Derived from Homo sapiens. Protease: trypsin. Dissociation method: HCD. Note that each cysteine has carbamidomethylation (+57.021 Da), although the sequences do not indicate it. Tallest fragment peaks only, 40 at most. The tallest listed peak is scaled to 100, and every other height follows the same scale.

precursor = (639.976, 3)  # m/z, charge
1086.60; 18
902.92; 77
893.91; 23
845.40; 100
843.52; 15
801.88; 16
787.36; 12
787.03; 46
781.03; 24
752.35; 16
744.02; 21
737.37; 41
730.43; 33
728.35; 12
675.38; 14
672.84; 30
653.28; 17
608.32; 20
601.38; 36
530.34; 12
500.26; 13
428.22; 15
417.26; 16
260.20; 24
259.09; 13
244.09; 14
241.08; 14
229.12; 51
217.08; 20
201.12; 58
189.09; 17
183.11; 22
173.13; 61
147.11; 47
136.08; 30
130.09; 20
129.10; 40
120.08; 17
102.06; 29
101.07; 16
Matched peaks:
m/z 147.11: y1
m/z 417.26: y3
m/z 530.34: y4
m/z 601.38: y5
m/z 730.43: y6
m/z 1086.60: y9
m/z 608.32: y10++
m/z 672.84: y11++
m/z 737.37: y12++
m/z 801.88: y13++
m/z 845.40: y14++
m/z 902.92: y15++
m/z 229.12: b2
m/z 129.10: y1-H2O
m/z 130.09: y1-NH3
m/z 728.35: y12-H2O++
m/z 893.91: y15-H2O++
m/z 201.12: a2
m/z 189.09: internal SE-CO
m/z 217.08: internal SE
m/z 241.08: internal EE-H2O
m/z 244.09: internal EN
m/z 259.09: internal EE
m/z 428.22: internal EAIN
m/z 102.06: Imm-E
Plausible peptides:
  IDSEEEENELEAINRK (0.99)
Mods: none; Monoisotopic mass: 1916.8963 Da; Explained intensity: 69%; Backbone bonds with an ion: 12 of 15; Observed mass: 1916.906 Da; Order not fixed by the main ion series: N8-L10, N14-R15